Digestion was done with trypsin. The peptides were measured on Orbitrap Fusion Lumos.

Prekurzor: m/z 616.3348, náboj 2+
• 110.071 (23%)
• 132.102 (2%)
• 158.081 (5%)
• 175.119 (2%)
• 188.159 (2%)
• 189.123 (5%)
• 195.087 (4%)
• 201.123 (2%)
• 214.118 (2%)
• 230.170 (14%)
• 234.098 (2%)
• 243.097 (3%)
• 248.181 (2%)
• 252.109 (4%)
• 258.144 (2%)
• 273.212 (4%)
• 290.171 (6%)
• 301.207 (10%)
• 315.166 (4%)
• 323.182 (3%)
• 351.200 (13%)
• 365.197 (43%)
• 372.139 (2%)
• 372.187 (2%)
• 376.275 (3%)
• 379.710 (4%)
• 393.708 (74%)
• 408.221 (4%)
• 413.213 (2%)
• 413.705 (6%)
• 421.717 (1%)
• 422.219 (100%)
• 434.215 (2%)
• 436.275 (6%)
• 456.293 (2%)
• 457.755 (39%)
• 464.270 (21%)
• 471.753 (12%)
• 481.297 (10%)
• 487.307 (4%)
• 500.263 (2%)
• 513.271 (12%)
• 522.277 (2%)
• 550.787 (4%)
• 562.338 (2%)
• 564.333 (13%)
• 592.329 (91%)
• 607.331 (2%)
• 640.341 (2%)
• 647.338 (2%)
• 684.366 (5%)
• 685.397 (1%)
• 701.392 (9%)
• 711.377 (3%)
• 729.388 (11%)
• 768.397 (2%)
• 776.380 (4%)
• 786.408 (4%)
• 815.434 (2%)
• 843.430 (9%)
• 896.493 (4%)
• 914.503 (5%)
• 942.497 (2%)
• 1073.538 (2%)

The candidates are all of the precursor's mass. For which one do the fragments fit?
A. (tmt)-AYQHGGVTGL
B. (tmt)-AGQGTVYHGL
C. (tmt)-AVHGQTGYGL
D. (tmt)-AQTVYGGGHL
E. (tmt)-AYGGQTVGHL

A: (tmt)-AYQHGGVTGL. Matched ions (b and y): 17 for A, 5 for B, 5 for C, 3 for D and 6 for E.

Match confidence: confident
Peak labels:
- Imm-H, 110.071
- y1, 132.102
- y2, 189.123
- int. HG, 195.087
- int. VT, 201.123
- int. GGV, 214.118
- whole tag, 230.170
- int. HGG, 252.109
- int. GVT, 258.144
- a1, 273.212
- y3, 290.171
- b1, 301.207
- int. GGVT, 315.166
- b5++, 393.708
- b6-H2O++, 413.213
- b6-NH3++, 413.705
- b6++, 422.219
- a2, 436.275
- b2, 464.270
- b7++, 471.753
- b8-H2O++, 513.271
- b8++, 522.277
- b9++, 550.787
- a3, 564.333
- b3, 592.329
- parent-H2O++, 607.331
- y7, 640.341
- a4, 701.392
- b4-H2O, 711.377
- b4, 729.388
- y8, 768.397
- b5, 786.408
- a6, 815.434
- b6, 843.430
- a7, 914.503
- b7, 942.497